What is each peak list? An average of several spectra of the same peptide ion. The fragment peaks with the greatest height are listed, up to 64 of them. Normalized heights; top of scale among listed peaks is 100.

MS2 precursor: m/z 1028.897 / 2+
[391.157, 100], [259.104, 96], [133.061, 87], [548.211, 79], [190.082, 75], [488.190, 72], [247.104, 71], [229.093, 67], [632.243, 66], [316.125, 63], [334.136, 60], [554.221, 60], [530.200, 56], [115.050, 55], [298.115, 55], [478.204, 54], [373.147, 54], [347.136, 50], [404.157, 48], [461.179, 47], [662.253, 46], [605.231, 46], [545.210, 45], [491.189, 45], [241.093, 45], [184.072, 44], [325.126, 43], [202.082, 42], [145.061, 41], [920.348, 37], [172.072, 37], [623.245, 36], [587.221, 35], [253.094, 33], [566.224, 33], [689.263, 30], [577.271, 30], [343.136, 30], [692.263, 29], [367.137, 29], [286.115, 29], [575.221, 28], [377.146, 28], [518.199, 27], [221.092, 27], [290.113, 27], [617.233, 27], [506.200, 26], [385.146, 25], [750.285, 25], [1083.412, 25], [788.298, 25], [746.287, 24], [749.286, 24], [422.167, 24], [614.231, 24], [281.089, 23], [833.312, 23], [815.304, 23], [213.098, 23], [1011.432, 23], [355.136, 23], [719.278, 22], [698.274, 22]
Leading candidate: GGGGGGYGSGGSSYGSGGGSYGSGGGG
Estimated probability: 99%
Molecular formula: C81H113N27O37
Intensity explained: 58%
Source protein: Keratin, type II cytoskeletal 1 (KRT1, P04264)
Position in protein: 519-545
Assigned peaks: 391.157 [y6]; 259.104 [int(GSGG)]; 133.061 [y2]; 190.082 [y3]; 488.190 [b7-H2O]; 247.104 [y4]; 229.093 [b4]; 632.243 [b9-H2O]; 316.125 [y5-H2O]; 334.136 [y5]; 554.221 [y7]; 115.050 [b2]; 478.204 [a7]; 373.147 [y6-H2O]; 545.210 [b8-H2O]; 184.072 [int(GSG-H2O)]; 325.126 [b6-H2O]; 202.082 [int(GSG)]; 145.061 [int(GS)]; 920.348 [b13-H2O]; 172.072 [b3]; 623.245 [y8-H2O]; 689.263 [b10-H2O]; 343.136 [b6]; 286.115 [b5]; 221.092 [int(GY)]; 506.200 [b7]; 1083.412 [b14-H2O]; 746.287 [b11-H2O]; 833.312 [b12-H2O]; 698.274 [y9]

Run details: The sample material stems from Homo sapiens. MS2 fragmentation method: HCD.